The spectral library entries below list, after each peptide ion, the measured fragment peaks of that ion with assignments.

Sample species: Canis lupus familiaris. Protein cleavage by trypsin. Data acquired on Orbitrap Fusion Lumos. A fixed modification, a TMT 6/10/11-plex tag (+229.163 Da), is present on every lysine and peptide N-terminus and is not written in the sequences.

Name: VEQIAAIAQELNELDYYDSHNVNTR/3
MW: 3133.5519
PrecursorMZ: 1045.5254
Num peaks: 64
110.071 2 imm(H)
136.075 5 imm(Y)
157.134 2 internal-IA-CO
175.119 4 y1
185.128 3 internal-IA
197.129 2
200.103 7 internal-AQ
216.098 2 internal-NT
225.098 3 internal-SH
225.124 2
228.134 3 internal-LN
230.170 6 tag ion
241.082 3
244.092 6 internal-NE
251.102 3
258.109 5 internal-EQ
276.166 2 y2
293.674 2
301.244 3 a1
312.119 4
329.145 7 internal-AQE
329.238 7 b1
353.183 2
357.177 4 internal-ELN
373.183 3 y3-NH3
390.209 7 y3
438.210 2 internal-SHNV
442.230 2 internal-EQIA
454.167 2 internal-DSHN
458.281 9 b2
489.279 6 y4
558.346 3 a3
586.340 27 b3
603.322 13 y5
617.234 2
634.787 2 y10²⁺
671.429 5 a4
699.424 30 b4
740.380 10 y6
742.469 2 a5
770.462 65 b5
813.502 3 a6
819.958 2
824.475 2 b6-NH3
827.413 35 y7
841.499 100 b6
925.412 2 y8-NH3
926.588 3 a7
942.439 15 y8
954.583 42 b7
1025.621 22 b8
1042.642 2
1105.504 14 y9
1153.678 6 b9
1251.547 2 y10-NH3
1268.566 13 y10
1282.725 9 b10
1366.576 4 y11-NH3
1383.591 13 y11
1496.677 8 y12
1608.725 2
1625.719 2 y13
1722.722 2 y14-NH3
1739.764 5 y14
Probability: 99%

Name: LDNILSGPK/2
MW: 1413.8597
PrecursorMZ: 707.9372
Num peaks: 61
110.071 3
115.466 3
124.228 3
133.971 3
135.881 3
140.413 3
147.952 5
147.962 8
147.972 15
147.981 9
147.991 5
148.034 3
173.149 10
175.119 7
186.153 6
219.583 4
221.128 4
230.170 100 tag ion
232.071 4
233.123 4
248.181 4
265.659 4
283.354 4
315.259 19 a1
318.940 5
343.254 17 b1
373.149 4
376.276 31 y1
377.238 8
458.282 64 b2
463.265 5
473.329 40 y2
475.348 5
523.997 10
530.351 36 y3
544.329 11 a3
572.325 49 b3
614.302 4
617.382 54 y4
657.415 26 a4
685.410 52 b4
730.467 35 y5
740.453 5
770.501 7 a5
798.493 35 b5
824.477 6
843.550 7 y6
885.526 25 b6
925.525 5 b7-NH3
942.547 17 b7
957.595 24 y7
1038.617 6
1057.609 7
1072.623 17 y8
1185.703 16
1241.726 6
1242.730 12
1256.738 7
1257.735 19
1259.754 51
1396.862 9
Probability: 99%